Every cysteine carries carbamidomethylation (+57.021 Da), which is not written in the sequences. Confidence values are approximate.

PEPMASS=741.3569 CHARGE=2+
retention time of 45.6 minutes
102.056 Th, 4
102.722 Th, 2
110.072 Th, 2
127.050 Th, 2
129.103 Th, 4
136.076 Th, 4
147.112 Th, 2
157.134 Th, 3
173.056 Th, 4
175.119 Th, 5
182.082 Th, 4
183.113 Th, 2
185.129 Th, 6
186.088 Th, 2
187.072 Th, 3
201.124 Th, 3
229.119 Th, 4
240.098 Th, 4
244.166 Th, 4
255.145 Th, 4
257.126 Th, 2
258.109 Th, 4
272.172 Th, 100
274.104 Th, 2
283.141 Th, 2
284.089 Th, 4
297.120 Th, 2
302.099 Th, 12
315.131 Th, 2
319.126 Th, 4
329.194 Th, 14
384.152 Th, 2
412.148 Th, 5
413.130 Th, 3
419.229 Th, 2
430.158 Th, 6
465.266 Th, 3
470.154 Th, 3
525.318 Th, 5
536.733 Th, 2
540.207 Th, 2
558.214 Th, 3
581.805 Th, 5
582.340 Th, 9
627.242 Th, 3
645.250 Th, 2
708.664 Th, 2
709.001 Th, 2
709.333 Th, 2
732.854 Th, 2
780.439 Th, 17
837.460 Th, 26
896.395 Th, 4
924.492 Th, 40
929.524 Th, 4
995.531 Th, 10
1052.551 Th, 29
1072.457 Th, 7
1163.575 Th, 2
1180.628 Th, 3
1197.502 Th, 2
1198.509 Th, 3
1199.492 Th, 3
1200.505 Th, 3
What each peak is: 175.12 = y1 +R, 272.17 = y2 +P, 329.19 = y3 +G, 525.32 = y5 +PV, 582.34 = y6 +G, 780.44 = y8 +PT, 837.46 = y9 +G, 924.49 = y10 +S, 995.53 = y11 +A, 1052.55 = y12 +G, 173.06 = b2 +N(+0.98)G, 302.10 = b3 +E, 430.16 = b4 +Q, 558.21 = b6 +GA, 645.25 = b7 +S, 255.15 = y2-NH3, 1163.58 = y13-NH3, 581.81 = y13-H2O(2+), 284.09 = b3-H2O, 412.15 = b4-H2O, 413.13 = b4-NH3, 470.15 = b5-NH3, 540.21 = b6-H2O, 627.24 = b7-H2O, 274.10 = a3, 186.09 = internal QG, 187.07 = internal GE, 240.10 = internal EQ-H2O, 257.13 = internal QGA, 258.11 = internal EQ, 297.12 = internal GEQ-H2O, 315.13 = internal GEQ, 102.06 = imm(E)
Matches:
1. N(+0.98)GEQGASGPTGPVGPR, 95%
Modifications: deamidation on N1 | Elemental formula: C60H96N20O24 | Precursor mass error: +5.8 ppm | Intensity explained: 78% | Cleavages seen: 12 of 15 | Protein match: Uncharacterized protein (NEMVEDRAFT_v1g204742, A7S046) | Residues: 789-804

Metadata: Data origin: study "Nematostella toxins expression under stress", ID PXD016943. This one is from Nematostella vectensis. enzyme=trypsin. Fragmentation: HCD; instrument: Q Exactive.